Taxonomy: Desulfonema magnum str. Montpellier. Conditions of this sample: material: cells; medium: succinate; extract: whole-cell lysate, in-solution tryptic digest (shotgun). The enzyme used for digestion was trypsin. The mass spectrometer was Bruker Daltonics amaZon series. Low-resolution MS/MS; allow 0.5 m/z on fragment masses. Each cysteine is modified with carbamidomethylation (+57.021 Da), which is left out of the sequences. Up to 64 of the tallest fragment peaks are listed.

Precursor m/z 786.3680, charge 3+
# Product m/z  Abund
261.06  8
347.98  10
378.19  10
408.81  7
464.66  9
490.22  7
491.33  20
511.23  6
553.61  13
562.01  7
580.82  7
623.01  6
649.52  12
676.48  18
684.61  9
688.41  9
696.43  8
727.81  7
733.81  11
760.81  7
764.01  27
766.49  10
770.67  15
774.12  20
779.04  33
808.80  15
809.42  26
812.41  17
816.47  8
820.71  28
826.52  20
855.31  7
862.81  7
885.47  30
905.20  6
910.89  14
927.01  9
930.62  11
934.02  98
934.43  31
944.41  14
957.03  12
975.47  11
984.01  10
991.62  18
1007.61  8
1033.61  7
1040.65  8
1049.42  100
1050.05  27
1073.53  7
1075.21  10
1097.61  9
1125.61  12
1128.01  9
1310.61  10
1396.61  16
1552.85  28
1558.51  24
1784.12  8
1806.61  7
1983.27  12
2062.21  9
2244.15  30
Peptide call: IFDDPESSDNDRYVALEMLK
P(correct): 0.99
Mods: none; Chemical formula: C102H157N25O37S; Theoretical neutral mass: 2356.0893 Da; Precursor error: -3.0 ppm; Bond coverage: 12 of 19; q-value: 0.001; From protein: Fumarate hydratase class I (fumA, A0A975BU05); Protein positions: 71-90; Protein's organism: Desulfonema magnum
Assigned peaks:
562.01  y9^2+
676.48  y11^2+ +ND
733.81  y12^2+ +D
820.71  y14^2+ +SS
885.47  y15^2+ +E
934.02  y16^2+ +P
623.01  y16^3+
991.62  y17^2+ +D
2244.15  y19 +FD
261.06  b2 +IF
491.33  b4 +DD
696.43  b12^2+
862.81  b15^2+ +YVA
984.01  b17^2+ +LE
910.89  b16-NH3^2+ or b16-H2O^2+
1040.65  b18-H2O^2+ or y18-NH3^2+
1049.42  b18^2+ or y18^2+